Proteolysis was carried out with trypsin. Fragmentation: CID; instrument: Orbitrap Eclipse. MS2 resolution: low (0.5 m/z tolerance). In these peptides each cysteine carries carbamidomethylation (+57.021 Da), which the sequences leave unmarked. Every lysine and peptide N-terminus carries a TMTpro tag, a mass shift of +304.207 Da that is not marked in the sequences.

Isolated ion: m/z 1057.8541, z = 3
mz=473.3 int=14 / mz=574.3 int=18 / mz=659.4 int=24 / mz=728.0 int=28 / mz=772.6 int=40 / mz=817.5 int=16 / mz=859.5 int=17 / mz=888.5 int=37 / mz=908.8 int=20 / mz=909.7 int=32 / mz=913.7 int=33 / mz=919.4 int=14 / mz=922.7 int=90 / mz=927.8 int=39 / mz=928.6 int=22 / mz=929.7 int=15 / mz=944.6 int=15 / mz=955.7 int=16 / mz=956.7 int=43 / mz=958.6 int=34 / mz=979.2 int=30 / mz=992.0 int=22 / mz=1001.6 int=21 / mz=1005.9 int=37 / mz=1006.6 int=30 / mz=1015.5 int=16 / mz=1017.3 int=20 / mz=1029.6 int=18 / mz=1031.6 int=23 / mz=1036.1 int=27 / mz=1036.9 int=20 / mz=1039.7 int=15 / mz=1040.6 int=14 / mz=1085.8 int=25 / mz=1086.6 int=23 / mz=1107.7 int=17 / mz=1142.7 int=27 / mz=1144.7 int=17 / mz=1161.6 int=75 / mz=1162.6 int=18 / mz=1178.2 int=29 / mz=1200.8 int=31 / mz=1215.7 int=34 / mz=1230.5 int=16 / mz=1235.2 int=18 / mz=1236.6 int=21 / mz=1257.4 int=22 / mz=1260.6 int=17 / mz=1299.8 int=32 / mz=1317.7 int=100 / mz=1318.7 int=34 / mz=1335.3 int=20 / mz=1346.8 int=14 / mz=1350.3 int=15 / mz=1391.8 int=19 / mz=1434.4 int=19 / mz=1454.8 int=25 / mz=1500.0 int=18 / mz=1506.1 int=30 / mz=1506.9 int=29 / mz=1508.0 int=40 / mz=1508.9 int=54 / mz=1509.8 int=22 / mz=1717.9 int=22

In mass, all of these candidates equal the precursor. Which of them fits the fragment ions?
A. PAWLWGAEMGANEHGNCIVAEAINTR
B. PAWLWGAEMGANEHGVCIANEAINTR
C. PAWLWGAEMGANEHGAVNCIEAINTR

Result: B, PAWLWGAEMGANEHGVCIANEAINTR. In terms of matched b and y ions, the counts are 26 for A, 34 for B and 28 for C.

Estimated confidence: 99%
Fragment ions: {"1317.7": "y12+", "1161.6": "y10+", "956.7": "b15++", "772.6": "b4+", "927.8": "b14++", "888.5": "y8+", "1005.9": "b16++", "1318.7": "y12+ 13C", "958.6": "b5+", "1215.7": "b8+", "913.7": "y17++", "1299.8": "b21++", "1200.8": "y22++", "979.2": "y18++", "1178.2": "b19++", "728.0": "y13++", "1142.7": "b18++", "1454.8": "y13+", "659.4": "b3+", "1257.4": "y23++", "1717.9": "b13+", "1001.6": "y9+", "1335.3": "b22++", "1391.8": "b23++", "1235.2": "b20++", "1162.6": "y10+ 13C", "574.3": "y5+", "1107.7": "y21++", "859.5": "b13++", "1260.6": "y11+", "1144.7": "y10-NH3+", "1015.5": "b6+", "817.5": "y7+", "1350.3": "y24++", "1346.8": "b9+", "473.3": "b2+"}